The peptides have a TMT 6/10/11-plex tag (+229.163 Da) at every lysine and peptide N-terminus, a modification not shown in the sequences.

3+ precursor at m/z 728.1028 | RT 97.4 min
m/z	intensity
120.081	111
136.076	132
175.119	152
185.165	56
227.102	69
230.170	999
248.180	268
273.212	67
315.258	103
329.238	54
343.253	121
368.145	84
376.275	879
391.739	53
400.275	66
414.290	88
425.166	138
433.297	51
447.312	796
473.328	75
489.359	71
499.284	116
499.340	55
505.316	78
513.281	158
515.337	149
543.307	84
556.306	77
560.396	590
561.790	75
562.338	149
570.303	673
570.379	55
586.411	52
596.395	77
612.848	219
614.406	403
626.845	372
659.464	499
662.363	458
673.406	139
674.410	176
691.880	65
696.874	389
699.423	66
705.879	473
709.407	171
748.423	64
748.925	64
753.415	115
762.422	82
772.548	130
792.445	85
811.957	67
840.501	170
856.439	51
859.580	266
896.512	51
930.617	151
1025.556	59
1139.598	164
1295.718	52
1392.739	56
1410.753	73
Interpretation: LRGPENENLASIVLAK
Estimated probability: 99%
PTMs: only the fixed ones
Formula: C91[13C]8H170N24[15N]2O28
Calculated monoisotopic mass: 2181.2887 Da
Error: -1.0 ppm
Backbone bonds with an ion: 12 of 15
Measured neutral mass: 2181.287 Da
Order not shown by the fragments: R2-E5
Identified fragments: int(PE) at 227.102, intact tag at 230.170, a(1) at 315.258, b(1) at 343.253, y(1) at 376.275, b(5) 2+ at 391.739, y(2) at 447.312, b(7) 2+ at 513.281, y(3) at 560.396, b(8)-NH3 2+ at 561.790, b(8) 2+ at 570.303, b(9) 2+ at 626.845, y(4) at 659.464, b(10) 2+ at 662.363, b(11)-H2O 2+ at 696.874, b(11) 2+ at 705.879, b(12)-H2O 2+ at 753.415, b(12) 2+ at 762.422, y(5) at 772.548, b(13) 2+ at 811.957, y(6) at 859.580, b(6) at 896.512, y(7) at 930.617, b(7) at 1025.556, b(8) at 1139.598, b(11)-H2O at 1392.739, b(11) at 1410.753

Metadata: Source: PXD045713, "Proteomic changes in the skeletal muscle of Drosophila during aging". Source organism: Drosophila melanogaster. Conditions of this sample: run type: fraction series; strain: w1118; material: thorax (skeletal muscle), male; mixed conditions: age 1 week and 8 weeks; fraction: 1. Cleavage enzyme: trypsin. Setup: Orbitrap Fusion, HCD.